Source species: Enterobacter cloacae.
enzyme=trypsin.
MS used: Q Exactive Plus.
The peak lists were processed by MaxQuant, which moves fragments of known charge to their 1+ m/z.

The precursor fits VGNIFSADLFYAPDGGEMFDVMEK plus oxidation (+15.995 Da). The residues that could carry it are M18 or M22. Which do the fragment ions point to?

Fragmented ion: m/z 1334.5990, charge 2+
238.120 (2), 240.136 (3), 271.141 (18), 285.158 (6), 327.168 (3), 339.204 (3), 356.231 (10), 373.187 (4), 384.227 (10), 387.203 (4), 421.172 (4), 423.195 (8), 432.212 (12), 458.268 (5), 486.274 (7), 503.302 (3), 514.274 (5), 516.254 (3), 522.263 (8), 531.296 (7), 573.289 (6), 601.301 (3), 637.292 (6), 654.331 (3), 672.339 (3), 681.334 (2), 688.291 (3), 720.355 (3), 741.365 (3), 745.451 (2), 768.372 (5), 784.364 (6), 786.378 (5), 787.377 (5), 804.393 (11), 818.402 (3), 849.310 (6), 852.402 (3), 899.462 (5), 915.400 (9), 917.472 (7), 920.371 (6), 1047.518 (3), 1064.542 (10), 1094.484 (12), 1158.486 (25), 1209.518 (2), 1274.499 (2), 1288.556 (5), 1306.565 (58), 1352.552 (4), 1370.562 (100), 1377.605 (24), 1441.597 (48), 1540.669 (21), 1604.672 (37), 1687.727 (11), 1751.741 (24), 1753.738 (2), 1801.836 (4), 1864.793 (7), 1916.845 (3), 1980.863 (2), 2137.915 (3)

The site is M22, and the peptide is written VGNIFSADLFYAPDGGEMFDVM[Oxidation]EK. It is M22, and not M18, that fits y3 at 423.195, y4 at 522.263 and y5 at 637.292.

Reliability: very strong, 99%
Identified fragments: 1370.562 (y12) | 1306.565 (y12-CH4SO) | 1441.597 (y13) | 1604.672 (y14) | 1158.486 (y10) | 1377.605 (y13-CH4SO) | 1751.741 (y15) | 1540.669 (y14-CH4SO) | 271.141 (b3) | 1094.484 (y10-CH4SO) | 804.393 (b8) | 1064.542 (b10) | 384.227 (b4) | 356.231 (a4) | 915.400 (y7) | 522.263 (y4) | 423.195 (y3) | 531.296 (b5) | 917.472 (b9) | 637.292 (y5) | 784.364 (y6) | 285.158 (int(GNI)) | 573.289 (y5-CH4SO) | 899.462 (b9-H2O) | 787.377 (b8-NH3) | 514.274 (b5-NH3) | 786.378 (b8-H2O) | 1352.552 (y12-H2O) | 421.172 (int(FSAD)) | 1047.518 (b10-NH3) | 672.339 (b7-NH3) | 503.302 (a5) | 720.355 (y6-CH4SO) | 2137.915 (y19) | 601.301 (b6-NH3) | 1209.518 (y11-CH4SO)